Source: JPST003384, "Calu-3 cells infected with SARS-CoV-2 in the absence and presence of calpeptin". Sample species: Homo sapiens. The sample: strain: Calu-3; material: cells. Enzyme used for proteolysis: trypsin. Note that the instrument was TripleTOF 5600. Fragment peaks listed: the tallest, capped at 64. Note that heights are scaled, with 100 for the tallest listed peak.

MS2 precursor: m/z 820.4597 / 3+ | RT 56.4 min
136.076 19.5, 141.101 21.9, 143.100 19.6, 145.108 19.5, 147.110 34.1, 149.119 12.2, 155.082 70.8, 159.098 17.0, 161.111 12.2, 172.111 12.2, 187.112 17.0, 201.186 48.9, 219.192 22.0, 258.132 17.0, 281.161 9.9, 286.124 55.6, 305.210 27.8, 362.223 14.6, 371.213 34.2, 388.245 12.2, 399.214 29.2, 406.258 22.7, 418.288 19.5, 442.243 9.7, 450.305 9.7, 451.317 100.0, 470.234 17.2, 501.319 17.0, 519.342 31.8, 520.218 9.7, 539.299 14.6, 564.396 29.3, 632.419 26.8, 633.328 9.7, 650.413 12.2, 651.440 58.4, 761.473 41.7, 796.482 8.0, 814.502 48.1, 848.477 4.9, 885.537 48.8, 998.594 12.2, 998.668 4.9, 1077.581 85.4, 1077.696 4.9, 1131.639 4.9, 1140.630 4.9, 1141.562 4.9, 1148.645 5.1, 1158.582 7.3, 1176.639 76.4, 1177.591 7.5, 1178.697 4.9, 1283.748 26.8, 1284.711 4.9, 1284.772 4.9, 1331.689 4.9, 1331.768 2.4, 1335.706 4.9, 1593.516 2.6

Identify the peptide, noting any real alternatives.
[+304.2054]-TILESNDVPGMLAYSLK[+304.2054] (confidence 0.99)

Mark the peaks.
451.317 y1
1077.581 b7
1176.639 b8
155.082 PG internal
651.440 y3
286.124 PGM internal
885.537 y5
814.502 y4
761.473 b4
519.342 b2
564.396 y2
305.210 intact tag
632.419 b3
1283.748 y9
406.258 b1
136.076 immonium Y
796.482 y4-H2O
1148.645 a8

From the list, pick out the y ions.
y1, y2, y3, y4, y5 and y9.